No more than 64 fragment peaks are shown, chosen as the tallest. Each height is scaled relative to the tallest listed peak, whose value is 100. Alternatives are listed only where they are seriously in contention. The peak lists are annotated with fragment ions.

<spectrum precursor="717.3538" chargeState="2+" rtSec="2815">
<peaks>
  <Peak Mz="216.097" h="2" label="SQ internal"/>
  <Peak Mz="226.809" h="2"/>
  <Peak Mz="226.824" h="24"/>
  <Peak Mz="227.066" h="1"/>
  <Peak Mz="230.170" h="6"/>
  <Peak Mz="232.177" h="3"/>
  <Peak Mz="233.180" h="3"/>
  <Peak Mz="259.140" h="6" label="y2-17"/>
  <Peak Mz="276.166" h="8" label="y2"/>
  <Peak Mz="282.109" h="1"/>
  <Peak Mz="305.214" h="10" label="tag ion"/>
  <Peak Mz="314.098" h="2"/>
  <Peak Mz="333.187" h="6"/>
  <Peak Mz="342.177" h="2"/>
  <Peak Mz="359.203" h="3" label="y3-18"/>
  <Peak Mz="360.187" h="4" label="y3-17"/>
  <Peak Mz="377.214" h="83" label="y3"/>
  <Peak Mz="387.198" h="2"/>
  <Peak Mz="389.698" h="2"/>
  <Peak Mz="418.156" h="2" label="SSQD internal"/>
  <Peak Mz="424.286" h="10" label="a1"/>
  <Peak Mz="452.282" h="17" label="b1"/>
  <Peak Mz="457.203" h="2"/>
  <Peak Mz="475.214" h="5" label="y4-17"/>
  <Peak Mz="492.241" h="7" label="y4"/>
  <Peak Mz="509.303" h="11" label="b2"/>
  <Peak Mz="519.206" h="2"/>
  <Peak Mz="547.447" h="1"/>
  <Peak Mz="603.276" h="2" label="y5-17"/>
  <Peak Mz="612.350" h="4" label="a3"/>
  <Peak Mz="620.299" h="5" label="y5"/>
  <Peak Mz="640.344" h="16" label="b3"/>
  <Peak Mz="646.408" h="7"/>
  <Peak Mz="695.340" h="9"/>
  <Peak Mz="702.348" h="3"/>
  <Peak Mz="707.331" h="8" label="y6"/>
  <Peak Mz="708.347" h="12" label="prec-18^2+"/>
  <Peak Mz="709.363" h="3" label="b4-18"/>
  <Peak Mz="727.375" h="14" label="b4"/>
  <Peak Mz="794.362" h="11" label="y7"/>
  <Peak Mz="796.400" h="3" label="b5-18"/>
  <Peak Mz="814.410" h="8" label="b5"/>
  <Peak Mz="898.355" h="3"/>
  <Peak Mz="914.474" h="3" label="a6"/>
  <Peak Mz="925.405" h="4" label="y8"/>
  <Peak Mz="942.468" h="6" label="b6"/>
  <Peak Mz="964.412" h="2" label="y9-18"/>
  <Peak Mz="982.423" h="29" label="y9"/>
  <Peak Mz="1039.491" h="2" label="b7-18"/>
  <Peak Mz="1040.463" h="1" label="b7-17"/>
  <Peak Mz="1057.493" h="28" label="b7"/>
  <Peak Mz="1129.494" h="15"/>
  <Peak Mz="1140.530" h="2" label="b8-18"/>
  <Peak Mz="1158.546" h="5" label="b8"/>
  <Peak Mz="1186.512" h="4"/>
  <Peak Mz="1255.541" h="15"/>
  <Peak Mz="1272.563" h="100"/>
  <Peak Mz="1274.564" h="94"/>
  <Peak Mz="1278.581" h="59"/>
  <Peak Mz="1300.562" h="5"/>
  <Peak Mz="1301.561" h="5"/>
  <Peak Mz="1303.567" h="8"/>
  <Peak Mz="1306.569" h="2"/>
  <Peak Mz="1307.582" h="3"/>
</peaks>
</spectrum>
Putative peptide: (tmtpro)-FGMSSQDTTR (0.99)
PTMs: a TMTpro tag on the N-terminus
Elemental formula: C53[13C]7H97N15[15N]2O21S
Calculated monoisotopic mass: 1432.6941 Da
Intensity explained: 46%
Cleavages seen: 8 of 9
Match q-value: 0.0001
Source protein: Purine-binding chemotaxis protein CheW (cheW, Q6MHR9)
Taxon: Bdellovibrio bacteriovorus

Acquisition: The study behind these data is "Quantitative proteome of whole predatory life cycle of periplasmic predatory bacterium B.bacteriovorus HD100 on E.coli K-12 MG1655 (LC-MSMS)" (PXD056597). This sample is of Bdellovibrio bacteriovorus HD100 origin. The protease used was trypsin. What were the spectra measured on? Orbitrap Fusion Lumos.